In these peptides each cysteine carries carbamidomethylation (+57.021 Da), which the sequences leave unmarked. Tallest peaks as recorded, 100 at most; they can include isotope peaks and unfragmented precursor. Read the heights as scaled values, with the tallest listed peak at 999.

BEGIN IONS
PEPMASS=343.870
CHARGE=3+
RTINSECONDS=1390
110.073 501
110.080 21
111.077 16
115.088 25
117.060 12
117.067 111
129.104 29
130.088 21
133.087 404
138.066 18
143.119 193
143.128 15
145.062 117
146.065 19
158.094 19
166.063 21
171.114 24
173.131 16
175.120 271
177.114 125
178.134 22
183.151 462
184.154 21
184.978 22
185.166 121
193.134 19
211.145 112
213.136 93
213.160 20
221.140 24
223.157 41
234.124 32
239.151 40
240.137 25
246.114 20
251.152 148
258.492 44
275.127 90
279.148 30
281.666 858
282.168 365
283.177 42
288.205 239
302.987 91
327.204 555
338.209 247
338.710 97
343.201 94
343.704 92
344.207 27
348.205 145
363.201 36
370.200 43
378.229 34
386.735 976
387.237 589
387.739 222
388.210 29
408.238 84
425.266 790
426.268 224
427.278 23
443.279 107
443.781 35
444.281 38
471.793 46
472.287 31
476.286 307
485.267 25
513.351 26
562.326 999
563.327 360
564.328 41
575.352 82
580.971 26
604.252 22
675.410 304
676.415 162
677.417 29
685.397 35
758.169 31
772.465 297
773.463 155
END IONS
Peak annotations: immonium H (110.073); immonium H+i (111.077); a2 (117.067); internal GL-CO (143.119); b2 (145.062); b2+i (146.065); y1-NH3 (158.094); internal GL (171.114); y1 (175.120); internal LP-CO (183.151); internal LP-CO+i (184.154); internal LP (211.145); y3(2+) (213.136); internal LH-CO (223.157); b3-H2O (240.137); internal LH (251.152); internal HH (275.127); y4(2+) (281.666); y4(2+)+i (282.168); y2 (288.205); y5(2+) (338.209); y5(2+)+i (338.710); internal PLH (348.205); y6(2+) (386.735); y6(2+)+i (387.237); y6(2+)+2i (387.739); internal LHH (388.210); y3-NH3 (408.238); y3 (425.266); y3+i (426.268); y7(2+) (443.279); y7(2+)+i (443.781); y7(2+)+2i (444.281); y8(2+) (471.793); internal PLHH (485.267); y4 (562.326); y4+i (563.327); y4+2i (564.328); y5 (675.410); y5+i (676.415); y5+2i (677.417); y6 (772.465); y6+i (773.463)
Best candidate: SGLPLHHIR
Match confidence: probable
Mods: none
Elemental formula: C46H76N16O11
Calculated mass: 1028.5879 Da
Order not fixed by the main ion series: none

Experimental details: Derived from Homo sapiens. The data were collected using HCD fragmentation.